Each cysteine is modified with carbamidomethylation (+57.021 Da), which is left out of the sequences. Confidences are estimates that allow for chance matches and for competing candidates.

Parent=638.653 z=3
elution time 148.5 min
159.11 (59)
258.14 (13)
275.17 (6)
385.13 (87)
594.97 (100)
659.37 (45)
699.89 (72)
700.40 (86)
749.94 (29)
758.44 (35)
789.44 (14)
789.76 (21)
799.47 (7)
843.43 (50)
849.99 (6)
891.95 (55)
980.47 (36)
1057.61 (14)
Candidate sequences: {"MPGDDPMLGNKVAEALQK": "90%"}
Elemental formula: C81H136N22O27S2
Bonds covered: 7 of 17
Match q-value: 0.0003
Observed mass: 1912.937 Da
Order not fixed by the main ion series: G3-D5, P6-L8, G9-K11, A13-L16, Q17-K18
Peak labels:
275.17  y2
659.37  y6
758.44  y7
1057.61  y10
699.89  y13++
843.43  y16++
891.95  y17++
594.97  y17+++
258.14  y2-NH3
385.13  int. PGDD
700.40  y13++ M+1

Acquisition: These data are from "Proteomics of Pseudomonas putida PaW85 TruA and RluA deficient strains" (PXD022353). The sample analysed here came from Pseudomonas putida KT2440. Conditions of this sample: strain: PaW85 (KT2440 isogenic); material: whole cells; genotype: rluA deletion; medium: M9 glucose + casamino acids; time: mid-log phase. The protease here was trypsin. Run on LTQ Orbitrap XL.